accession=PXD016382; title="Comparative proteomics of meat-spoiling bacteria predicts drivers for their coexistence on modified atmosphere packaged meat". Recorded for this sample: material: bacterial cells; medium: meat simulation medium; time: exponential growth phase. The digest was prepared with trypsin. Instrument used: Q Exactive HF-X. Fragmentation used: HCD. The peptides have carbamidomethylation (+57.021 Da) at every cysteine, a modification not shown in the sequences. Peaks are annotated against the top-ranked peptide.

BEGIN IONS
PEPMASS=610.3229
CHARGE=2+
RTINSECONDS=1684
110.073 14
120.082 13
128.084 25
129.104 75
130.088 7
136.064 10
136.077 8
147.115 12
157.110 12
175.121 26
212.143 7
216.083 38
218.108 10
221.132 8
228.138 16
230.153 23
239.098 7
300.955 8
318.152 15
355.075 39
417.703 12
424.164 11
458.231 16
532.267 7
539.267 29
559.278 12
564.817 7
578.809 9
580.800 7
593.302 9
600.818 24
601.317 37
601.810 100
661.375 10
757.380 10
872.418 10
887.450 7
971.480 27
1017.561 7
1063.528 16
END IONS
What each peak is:
- 175.121: y1
- 661.375: y6
- 1063.528: y9
- 532.267: y9++
- 559.278: b4
- 887.450: b7
- 157.110: y1-H2O
- 601.317: precursor-H2O++
- 601.810: precursor-NH3++
- 458.231: internal-ELSQ
Likeliest peptide: RCIELSQSAR
Conf.: 90%
Modified residues: only the fixed ones
Calculated monoisotopic mass: 1218.6139 Da
Precursor error: +14.2 ppm
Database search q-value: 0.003
From protein: Nucleoside deaminase (RAK27_05565, A0AAW9JNT4)
Protein's organism: Carnobacterium maltaromaticum
Order not shown by the fragments: C2-E4, L5-Q7, S8-A9